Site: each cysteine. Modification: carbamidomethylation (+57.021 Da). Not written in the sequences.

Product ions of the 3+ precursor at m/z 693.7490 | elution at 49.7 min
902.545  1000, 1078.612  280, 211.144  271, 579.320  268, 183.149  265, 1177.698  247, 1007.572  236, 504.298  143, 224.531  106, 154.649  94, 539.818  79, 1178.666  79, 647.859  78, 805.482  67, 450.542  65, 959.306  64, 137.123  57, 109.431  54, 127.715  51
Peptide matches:
1. IDLRPILGEAVPILGSFLR (confidence 0.90)
Elemental formula: C97H163N25O25
Cleavages seen: 5 of 18
Taxon: Periplaneta americana
Neutral mass: 2078.225 Da
Order not fixed by the main ion series: I1-E9, G15-R19
Peak identities:
183.149: int(PI-CO)
211.144: int(PI)
504.298: b9^2+
539.818: b10^2+
579.320: y5
805.482: y7
902.545: y8
1007.572: b9
1078.612: b10
1177.698: b11

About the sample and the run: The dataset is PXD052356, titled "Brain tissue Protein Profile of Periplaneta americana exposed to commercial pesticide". The material is from Periplaneta americana. Brain lysate in urea/thiourea buffer, TCEP/DTT reduction, trypsin digestion, desalting; EASY-nLC 1200 with PepMap C18 50 cm column, 60 min gradient; Q Exactive Plus Orbitrap, m/z 350-2000. Conditions of this sample: material: brain tissue; treatment: commercial pesticide (Laxman Rekha). Peptides were produced with trypsin as the protease. Peptides were fragmented with HCD.